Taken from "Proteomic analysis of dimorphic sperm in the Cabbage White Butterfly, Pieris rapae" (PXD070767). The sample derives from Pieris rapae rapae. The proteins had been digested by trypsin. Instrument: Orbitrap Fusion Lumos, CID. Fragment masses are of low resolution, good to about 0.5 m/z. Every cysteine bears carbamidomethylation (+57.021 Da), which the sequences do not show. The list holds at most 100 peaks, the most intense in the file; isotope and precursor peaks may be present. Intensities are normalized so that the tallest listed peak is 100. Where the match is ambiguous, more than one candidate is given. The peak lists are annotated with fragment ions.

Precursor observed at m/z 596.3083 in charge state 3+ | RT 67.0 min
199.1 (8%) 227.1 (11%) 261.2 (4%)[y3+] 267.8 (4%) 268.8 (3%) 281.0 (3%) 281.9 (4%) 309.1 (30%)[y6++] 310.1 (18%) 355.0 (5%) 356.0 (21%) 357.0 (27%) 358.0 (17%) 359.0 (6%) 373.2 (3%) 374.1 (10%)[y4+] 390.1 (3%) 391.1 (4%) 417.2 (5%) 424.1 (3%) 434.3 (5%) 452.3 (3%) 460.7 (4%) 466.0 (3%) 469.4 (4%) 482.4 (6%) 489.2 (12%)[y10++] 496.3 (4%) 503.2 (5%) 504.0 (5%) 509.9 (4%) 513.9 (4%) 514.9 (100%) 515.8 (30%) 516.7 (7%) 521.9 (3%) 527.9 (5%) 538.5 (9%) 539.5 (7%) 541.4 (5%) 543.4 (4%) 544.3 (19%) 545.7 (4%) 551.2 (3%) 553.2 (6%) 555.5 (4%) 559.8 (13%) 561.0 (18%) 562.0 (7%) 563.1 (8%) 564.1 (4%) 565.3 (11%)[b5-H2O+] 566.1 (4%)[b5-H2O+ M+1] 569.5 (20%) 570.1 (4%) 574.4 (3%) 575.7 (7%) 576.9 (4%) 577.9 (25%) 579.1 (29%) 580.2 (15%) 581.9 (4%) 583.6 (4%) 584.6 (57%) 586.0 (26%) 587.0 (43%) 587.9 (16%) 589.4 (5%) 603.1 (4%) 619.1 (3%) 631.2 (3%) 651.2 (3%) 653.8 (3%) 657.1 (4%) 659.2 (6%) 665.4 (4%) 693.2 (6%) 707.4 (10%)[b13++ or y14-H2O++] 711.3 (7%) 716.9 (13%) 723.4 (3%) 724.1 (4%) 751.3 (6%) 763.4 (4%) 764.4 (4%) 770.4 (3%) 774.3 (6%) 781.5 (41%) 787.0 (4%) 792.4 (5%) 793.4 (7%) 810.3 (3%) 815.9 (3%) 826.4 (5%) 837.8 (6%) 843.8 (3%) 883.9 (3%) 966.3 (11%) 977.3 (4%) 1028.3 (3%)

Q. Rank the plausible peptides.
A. EIINLQVGSCGNQIGGK
Confidence: very strong
Not ruled out: none close